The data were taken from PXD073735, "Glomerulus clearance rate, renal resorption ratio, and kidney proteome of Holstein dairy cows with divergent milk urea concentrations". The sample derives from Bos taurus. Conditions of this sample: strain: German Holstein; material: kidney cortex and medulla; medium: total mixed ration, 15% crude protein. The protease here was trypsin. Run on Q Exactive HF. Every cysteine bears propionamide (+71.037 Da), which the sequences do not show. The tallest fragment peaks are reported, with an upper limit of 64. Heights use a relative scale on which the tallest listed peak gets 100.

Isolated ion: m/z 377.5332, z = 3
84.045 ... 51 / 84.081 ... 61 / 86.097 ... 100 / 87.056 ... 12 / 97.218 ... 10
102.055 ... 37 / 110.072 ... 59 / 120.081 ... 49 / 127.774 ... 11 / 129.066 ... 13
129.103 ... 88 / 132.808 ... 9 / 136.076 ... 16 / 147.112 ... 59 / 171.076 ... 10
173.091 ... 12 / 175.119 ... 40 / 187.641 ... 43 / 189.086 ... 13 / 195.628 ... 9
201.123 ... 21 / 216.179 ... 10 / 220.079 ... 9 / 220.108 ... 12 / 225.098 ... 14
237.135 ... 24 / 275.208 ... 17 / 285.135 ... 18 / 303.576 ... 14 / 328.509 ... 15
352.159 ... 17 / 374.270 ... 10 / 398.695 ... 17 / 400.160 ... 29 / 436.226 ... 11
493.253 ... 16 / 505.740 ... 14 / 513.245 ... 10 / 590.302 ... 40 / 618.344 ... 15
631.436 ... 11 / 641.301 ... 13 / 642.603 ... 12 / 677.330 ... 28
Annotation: 86.097: immonium L/I; 129.103: y1-H2O; 84.081: immonium K-NH3; 147.112: y1; 110.072: immonium H; 84.045: immonium E-H2O; 120.081: immonium F; 187.641: y3(2+); 102.055: immonium E; 400.160: b3; 285.135: b2; 275.208: y2; 618.344: y5; 328.509: y8(3+); 374.270: y3; 513.245: b4
Proposed peptides: {"FHDIEDVKK": "99%"}
Chemical formula: C51H79N13O16 | Calculated mass: 1129.5768 Da | Precursor error: +0.9 ppm | Bond coverage: 7 of 8 | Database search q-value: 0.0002 | Protein's organism: Bos taurus | Observed mass: 1129.578 Da
Another precursor seems to contribute: TDVHSPGNFR [z=3] - 175.119: y1; 436.226: y3; 493.253: y4; 590.302: y5; 677.330: y6